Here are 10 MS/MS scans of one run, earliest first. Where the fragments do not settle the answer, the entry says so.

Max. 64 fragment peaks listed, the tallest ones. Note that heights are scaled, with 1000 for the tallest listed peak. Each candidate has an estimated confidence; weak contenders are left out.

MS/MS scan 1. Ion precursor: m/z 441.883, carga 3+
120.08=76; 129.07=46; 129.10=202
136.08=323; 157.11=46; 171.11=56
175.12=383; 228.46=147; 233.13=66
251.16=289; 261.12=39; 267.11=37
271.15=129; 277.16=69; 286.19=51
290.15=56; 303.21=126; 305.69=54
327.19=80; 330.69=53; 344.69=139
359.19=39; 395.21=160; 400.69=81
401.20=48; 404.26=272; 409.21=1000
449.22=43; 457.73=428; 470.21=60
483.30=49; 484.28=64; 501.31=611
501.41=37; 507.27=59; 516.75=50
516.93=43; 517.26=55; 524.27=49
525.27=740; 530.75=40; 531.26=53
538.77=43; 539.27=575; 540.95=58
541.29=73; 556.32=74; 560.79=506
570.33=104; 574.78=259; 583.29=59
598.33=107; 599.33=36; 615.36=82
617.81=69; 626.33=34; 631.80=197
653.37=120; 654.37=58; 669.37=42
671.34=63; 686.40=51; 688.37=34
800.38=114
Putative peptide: HANFHPGM(ox)LQR 0.90
Calculated monoisotopic mass: 1322.6302 Da | Bonds covered: 3 of 10 | From protein: Krueppel-like factor 13 (KLF13, Q9Y2Y9) | Species: Homo sapiens | Precursor neutral mass: 1322.627 Da
Peaks accounted for:
y1: 175.12
y6-CH4SO: 653.37
y6-CH4SO^2+: 327.19
F immonium: 120.08
y5-CH4SO: 556.32
b4: 470.21
y1-H2O: 157.11
y6^2+: 359.19

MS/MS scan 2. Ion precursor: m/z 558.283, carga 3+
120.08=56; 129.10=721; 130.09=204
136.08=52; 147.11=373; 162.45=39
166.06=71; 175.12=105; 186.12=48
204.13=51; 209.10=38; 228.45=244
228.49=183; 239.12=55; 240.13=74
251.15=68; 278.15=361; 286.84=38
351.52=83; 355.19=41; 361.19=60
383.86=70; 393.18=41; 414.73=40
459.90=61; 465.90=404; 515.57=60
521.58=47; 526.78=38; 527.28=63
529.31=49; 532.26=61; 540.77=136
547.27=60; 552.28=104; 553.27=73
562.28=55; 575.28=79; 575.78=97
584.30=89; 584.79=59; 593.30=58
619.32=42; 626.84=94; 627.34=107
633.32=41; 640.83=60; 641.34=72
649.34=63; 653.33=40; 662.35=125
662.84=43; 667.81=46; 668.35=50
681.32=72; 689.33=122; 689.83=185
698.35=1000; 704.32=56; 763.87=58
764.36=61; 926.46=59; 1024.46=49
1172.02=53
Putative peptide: QRRPGNFSHSLDMK 0.90
Calculated monoisotopic mass: 1671.8264 Da | Bonds covered: 6 of 13 | From protein: Acetyl-coenzyme A transporter 1 (SLC33A1, O00400) | Species: Homo sapiens | Precursor neutral mass: 1671.827 Da
Peaks accounted for:
b12^2+: 698.35
y1-H2O: 129.10
y1: 147.11
y2: 278.15
y1-NH3: 130.09
b12-NH3^2+: 689.83
b9^2+: 540.77
b12-H2O^2+: 689.33
prec-H2O^3+: 552.28
b10-NH3^2+: 575.78
b10^2+: 584.30
y5-H2O: 575.28
b9-NH3^2+: 532.26
b11^2+: 640.83
b8-NH3: 926.46
y5: 593.30
b13^2+: 763.87
F immonium: 120.08
b6^2+: 355.19
y3: 393.18

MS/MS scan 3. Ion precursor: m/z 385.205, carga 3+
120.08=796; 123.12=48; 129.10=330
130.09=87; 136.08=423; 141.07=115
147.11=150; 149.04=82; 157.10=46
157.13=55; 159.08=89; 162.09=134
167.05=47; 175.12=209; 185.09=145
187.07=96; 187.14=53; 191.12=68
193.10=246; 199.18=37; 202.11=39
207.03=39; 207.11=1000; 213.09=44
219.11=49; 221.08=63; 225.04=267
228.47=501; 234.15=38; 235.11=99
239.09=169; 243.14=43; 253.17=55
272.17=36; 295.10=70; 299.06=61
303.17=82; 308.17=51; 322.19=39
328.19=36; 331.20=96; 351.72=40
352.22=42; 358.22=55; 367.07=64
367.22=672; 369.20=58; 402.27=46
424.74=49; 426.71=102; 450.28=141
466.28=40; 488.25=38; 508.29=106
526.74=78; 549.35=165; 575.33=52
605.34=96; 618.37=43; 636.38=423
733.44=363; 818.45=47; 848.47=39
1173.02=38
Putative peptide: SFADPSVFRK 0.99
Calculated monoisotopic mass: 1152.5928 Da | Bonds covered: 7 of 9 | From protein: Zinc finger protein 668 (ZNF668, Q96K58) | Species: Homo sapiens | Precursor neutral mass: 1152.593 Da
Peaks accounted for:
a2: 207.11
F immonium: 120.08
y6^2+: 367.22
y5: 636.38
y6: 733.44
y1-H2O: 129.10
y4: 549.35
y1: 147.11
int(PS): 185.09
y3: 450.28
b2: 235.11
int(AD): 187.07
int(AD-CO): 159.08
y1-NH3: 130.09
int(FA-CO): 191.12
y6-H2O^2+: 358.22
int(FA): 219.11
y7^2+: 424.74
int(PS-CO): 157.10
int(DP): 213.09
y5-H2O: 618.37

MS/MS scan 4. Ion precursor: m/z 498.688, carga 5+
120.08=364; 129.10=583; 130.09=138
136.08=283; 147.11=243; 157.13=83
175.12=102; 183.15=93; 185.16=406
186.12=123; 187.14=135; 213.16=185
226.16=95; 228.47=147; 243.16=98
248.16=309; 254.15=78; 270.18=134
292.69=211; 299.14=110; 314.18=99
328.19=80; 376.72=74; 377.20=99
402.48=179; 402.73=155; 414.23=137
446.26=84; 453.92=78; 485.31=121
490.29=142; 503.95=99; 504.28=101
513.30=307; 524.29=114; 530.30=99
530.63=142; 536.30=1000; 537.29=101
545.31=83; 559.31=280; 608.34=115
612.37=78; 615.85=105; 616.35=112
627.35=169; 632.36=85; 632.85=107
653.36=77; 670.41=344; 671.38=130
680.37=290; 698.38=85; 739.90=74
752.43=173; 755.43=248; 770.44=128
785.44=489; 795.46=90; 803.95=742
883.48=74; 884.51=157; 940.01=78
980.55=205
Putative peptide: VGKEVVGTLPGLRLPSSTAHLETK 0.99
Calculated monoisotopic mass: 2488.4013 Da | Bonds covered: 12 of 23 | From protein: Zinc finger protein castor homolog 1 (CASZ1, Q86V15) | Species: Homo sapiens | Precursor neutral mass: 2488.404 Da
Peaks accounted for:
y15^3+: 536.30
y15^2+: 803.95
a2: 129.10
y2: 248.16
b5: 513.30
y6-H2O: 680.37
y14^2+: 755.43
y1: 147.11
y19-NH3^2+: 980.55
b8-H2O: 752.43
y5: 627.35
y4: 490.29
y1-NH3: 130.09
b4: 414.23
b8: 770.44
int(GK): 186.12
a5: 485.31
y14^3+ M+1: 504.28
y3: 377.20
y5^2+: 314.18
y14^3+: 503.95
y6: 698.38
int(EVV): 328.19
b6: 612.37
b8-H2O^2+: 376.72

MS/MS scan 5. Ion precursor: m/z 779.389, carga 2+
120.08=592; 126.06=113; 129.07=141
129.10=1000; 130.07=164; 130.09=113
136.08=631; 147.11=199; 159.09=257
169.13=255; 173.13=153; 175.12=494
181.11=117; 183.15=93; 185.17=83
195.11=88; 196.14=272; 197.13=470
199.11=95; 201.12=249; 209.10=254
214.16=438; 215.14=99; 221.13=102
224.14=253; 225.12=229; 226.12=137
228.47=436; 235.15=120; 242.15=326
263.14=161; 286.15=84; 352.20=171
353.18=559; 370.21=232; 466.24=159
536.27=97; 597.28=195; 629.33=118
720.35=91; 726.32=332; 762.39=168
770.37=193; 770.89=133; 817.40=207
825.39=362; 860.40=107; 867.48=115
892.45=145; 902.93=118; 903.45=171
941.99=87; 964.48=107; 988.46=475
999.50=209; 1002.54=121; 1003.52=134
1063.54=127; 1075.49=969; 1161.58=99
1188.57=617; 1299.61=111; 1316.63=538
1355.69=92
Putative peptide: QLQLSYVEMYQR 0.99
Calculated monoisotopic mass: 1556.7657 Da | Bonds covered: 9 of 11 | From protein: Leucine zipper putative tumor suppressor 3 (LZTS3, O60299) | Species: Homo sapiens | Precursor neutral mass: 1556.763 Da
Peaks accounted for:
y8: 1075.49
Y immonium: 136.08
y9: 1188.57
b3-NH3: 353.18
y10: 1316.63
y1: 175.12
y7: 988.46
a2: 214.16
y6: 825.39
y5: 726.32
b2: 242.15
b2-H2O: 224.14
int(LS): 201.12
b3: 370.21
b2-NH3: 225.12
y4: 597.28
b3-H2O: 352.20
int(YV): 263.14
y3: 466.24
int(LS-CO): 173.13
int(YV-CO): 235.15
y10-NH3: 1299.61
y2-NH3: 286.15

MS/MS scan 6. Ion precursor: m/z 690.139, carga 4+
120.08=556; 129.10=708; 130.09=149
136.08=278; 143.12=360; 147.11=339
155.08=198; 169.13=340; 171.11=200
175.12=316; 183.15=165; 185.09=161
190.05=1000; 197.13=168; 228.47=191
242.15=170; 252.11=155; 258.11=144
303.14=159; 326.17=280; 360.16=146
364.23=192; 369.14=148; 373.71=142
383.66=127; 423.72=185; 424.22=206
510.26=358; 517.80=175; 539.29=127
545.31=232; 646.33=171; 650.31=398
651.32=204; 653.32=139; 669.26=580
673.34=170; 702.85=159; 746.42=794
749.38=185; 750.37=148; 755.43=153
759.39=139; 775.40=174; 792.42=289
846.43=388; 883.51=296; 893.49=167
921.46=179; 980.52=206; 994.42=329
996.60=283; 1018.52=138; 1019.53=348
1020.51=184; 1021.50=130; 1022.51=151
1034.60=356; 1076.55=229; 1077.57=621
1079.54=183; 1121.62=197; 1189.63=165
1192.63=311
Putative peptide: KAVVM(ox)PLQLIQEQAASPNAEIHILK 0.90
Calculated monoisotopic mass: 2756.5259 Da | Bonds covered: 6 of 24 | From protein: Kinesin-like protein KIF22 (KIF22, Q14807) | Species: Homo sapiens | Precursor neutral mass: 2756.527 Da
Peaks accounted for:
y1-H2O: 129.10
y9: 1034.60
y1: 147.11
b8: 883.51
b9: 996.60
b5: 545.31
y10: 1121.62
y9^2+: 517.80
y1-NH3: 130.09

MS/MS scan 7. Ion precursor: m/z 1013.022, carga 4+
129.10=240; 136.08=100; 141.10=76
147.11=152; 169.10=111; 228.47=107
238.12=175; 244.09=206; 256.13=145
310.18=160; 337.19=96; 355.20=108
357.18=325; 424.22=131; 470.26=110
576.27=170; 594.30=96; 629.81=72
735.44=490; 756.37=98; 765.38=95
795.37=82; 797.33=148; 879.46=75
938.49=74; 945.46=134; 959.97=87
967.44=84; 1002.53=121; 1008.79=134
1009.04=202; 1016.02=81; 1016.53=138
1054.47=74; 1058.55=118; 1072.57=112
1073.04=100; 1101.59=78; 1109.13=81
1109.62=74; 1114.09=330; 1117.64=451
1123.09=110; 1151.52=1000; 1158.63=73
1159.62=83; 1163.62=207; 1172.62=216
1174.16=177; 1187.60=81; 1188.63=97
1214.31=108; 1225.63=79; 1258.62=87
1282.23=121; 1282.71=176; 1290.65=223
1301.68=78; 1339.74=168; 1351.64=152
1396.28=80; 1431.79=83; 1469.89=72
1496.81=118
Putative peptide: DQLLPEKGCGLAPPHYPTLLTVPASVSLPSGISMDTESK 0.90
Calculated monoisotopic mass: 4048.0537 Da | Bonds covered: 14 of 38 | From protein: Zinc finger protein 384 (ZNF384, Q8TF68) | Species: Homo sapiens | Precursor neutral mass: 4048.059 Da
Peaks accounted for:
y11: 1151.52
b21-H2O^2+: 1114.09
b3: 357.18
y1-H2O: 129.10
b22^2+: 1172.62
b22-H2O^2+: 1163.62
b2: 244.09
int(PAS-H2O): 238.12
y11^2+: 576.27
y13: 1351.64
y1: 147.11
y7: 797.33
int(PAS): 256.13
b19^2+ M+1: 1016.53
b20^2+: 1072.57
b4: 470.26
b21^2+: 1123.09
int(PEK): 355.20
Y immonium: 136.08
int(PEK-H2O): 337.19
y9: 967.44
b19^2+: 1016.02
b12: 1225.63
y10: 1054.47

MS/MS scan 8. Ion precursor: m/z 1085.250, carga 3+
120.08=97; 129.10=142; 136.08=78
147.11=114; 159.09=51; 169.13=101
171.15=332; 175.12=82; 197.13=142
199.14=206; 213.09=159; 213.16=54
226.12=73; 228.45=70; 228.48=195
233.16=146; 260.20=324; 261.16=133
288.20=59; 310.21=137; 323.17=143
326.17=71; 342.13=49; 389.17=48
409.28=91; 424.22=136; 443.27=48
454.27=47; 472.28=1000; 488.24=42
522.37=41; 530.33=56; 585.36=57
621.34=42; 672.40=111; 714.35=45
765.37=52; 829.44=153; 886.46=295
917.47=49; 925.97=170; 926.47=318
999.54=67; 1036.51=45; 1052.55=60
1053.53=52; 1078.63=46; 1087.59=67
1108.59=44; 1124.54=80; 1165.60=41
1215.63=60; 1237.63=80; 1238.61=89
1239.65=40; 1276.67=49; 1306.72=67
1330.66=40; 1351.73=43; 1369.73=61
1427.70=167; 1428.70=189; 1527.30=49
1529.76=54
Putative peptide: VVTSEALCGVPVLVLANKQDVETCLSIPDIK 0.60
Precursor neutral mass: 3252.728 Da
Peaks accounted for:
y4: 472.28
a2: 171.15
y2: 260.20
b2: 199.14
y1-H2O: 129.10
int(PVL): 310.21
y1: 147.11
y6: 672.40
int(VPVL): 409.28
int(IPD): 326.17
y5: 585.36
int(TSEA): 389.17
y4-H2O: 454.27
int(PVLVL): 522.37

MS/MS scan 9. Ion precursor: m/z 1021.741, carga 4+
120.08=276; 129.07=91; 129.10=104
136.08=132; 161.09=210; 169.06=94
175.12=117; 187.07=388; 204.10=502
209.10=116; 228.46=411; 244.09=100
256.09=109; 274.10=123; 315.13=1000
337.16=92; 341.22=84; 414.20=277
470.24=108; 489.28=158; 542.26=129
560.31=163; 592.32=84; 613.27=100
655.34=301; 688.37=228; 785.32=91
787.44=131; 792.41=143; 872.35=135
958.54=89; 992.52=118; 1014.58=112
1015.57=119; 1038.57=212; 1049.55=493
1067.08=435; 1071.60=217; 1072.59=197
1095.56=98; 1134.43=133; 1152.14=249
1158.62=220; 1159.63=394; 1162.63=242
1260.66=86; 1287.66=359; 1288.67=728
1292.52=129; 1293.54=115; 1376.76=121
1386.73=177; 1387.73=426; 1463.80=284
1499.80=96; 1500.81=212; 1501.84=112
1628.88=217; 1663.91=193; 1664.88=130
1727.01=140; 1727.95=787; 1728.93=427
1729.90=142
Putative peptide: AHQFEGDSFDSASEGSEGLGPCVLSLSTLIGTVAETSKEK 0.90
Calculated monoisotopic mass: 4082.9266 Da | Bonds covered: 19 of 39 | From protein: Germinal-center associated nuclear protein (MCM3AP, O60318) | Species: Homo sapiens | Precursor neutral mass: 4082.935 Da
Peaks accounted for:
y26^2+: 1288.67
y10: 1049.55
y21^2+: 1067.08
y28-H2O^2+: 1387.73
y14: 1463.80
F immonium: 120.08
y23^2+: 1152.14
y11: 1162.63
y20^2+: 1038.57
y16: 1663.91
y7: 792.41
b8: 872.35
b10: 1134.43
b12: 1292.52
int(DSA): 274.10
y13: 1376.76
y9: 992.52
b2: 209.10
int(DSA-H2O): 256.09
y1-H2O: 129.10
b5: 613.27
b3: 337.16
b7: 785.32
y5: 592.32

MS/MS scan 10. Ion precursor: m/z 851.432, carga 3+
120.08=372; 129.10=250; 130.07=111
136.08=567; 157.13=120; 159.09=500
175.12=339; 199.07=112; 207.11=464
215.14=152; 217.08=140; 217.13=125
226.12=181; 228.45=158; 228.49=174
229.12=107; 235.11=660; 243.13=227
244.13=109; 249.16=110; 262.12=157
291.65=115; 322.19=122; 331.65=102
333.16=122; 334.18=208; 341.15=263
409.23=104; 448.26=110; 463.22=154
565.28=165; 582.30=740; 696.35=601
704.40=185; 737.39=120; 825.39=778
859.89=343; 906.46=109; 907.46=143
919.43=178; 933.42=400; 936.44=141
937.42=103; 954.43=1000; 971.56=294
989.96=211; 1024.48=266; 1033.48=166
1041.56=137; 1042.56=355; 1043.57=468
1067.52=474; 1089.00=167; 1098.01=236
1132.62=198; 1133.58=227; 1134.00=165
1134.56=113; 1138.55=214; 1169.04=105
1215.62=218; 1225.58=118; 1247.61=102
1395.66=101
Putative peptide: FNAVEVNTYWIDEPDVLVMAVK 0.60
Precursor neutral mass: 2551.274 Da
Peaks accounted for:
Y immonium: 136.08
W immonium: 159.09
F immonium: 120.08
y9: 971.56
y1-H2O: 129.10
y11: 1215.62
b2: 262.12
b3: 333.16
y4: 448.26
Further peaks fit a co-eluting peptide: SFLDKLSDYYYHADFLSEAALEENPYFR [z=4] - y1 175.12, b2 235.11, y2 322.19, b4 463.22, y4 582.30, y5 696.35, b6 704.40, y6 825.39, b8 906.46, y7 954.43, y8 1067.52, y9 1138.55

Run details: The sample is from Homo sapiens. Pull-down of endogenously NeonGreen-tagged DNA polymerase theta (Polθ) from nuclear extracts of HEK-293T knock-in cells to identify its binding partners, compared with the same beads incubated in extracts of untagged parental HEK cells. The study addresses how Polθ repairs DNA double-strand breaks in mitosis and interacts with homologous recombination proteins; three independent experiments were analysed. Sample details: strain: HEK-293T; material: nuclear extract; extract: mNeonGreen-Trap immunoprecipitation. The protein sample was treated with trypsin for digestion. Mass spectrometer Orbitrap Exploris 480, fragmentation HCD.